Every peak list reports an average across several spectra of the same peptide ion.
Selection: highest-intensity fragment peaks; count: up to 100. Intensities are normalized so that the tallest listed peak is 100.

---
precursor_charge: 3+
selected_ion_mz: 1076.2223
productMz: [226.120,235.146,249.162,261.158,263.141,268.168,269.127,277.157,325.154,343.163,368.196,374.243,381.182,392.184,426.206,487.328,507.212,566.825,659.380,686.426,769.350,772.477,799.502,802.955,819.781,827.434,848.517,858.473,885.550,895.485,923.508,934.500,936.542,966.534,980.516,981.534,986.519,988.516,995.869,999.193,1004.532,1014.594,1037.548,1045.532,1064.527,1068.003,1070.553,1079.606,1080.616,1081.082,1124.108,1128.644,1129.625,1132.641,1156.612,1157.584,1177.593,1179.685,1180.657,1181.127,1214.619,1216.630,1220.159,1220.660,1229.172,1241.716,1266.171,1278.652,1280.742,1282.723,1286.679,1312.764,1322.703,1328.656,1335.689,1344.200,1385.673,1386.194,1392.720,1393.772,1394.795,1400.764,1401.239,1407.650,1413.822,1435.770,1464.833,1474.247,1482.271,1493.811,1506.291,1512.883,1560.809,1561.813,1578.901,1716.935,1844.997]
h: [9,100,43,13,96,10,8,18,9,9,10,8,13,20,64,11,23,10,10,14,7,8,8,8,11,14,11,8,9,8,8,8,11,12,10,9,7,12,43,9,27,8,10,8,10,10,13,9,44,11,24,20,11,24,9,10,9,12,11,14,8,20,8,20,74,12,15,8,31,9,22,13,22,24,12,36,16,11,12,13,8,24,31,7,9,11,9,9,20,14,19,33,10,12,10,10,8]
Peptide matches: {"NTPNGVLVASGKHEDMYTAINELINKLER": 0.90}
Modifications: none; Elemental formula: C139H228N40O46S; Protein: Ribosome-associated inhibitor A (raiA, P0AD49); Position in protein: 55-83; Taxon: Escherichia coli
Interpreted peaks: 659.380 is y(5), 772.477 is y(6), 885.550 is y(7), 1004.532 is y(27) 3+, 1014.594 is y(8), 1070.553 is p-NH3 3+, 1128.644 is y(9), 1181.127 is y(20) 2+, 1216.630 is y(21) 2+, 1241.716 is y(10), 1266.171 is y(22) 2+, 1312.764 is y(11), 1322.703 is y(23) 2+, 1400.764 is y(25) 2+, 1413.822 is y(12), 1506.291 is y(27) 2+

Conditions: Sample origin: Escherichia coli. For these spectra the fragmentation method was HCD.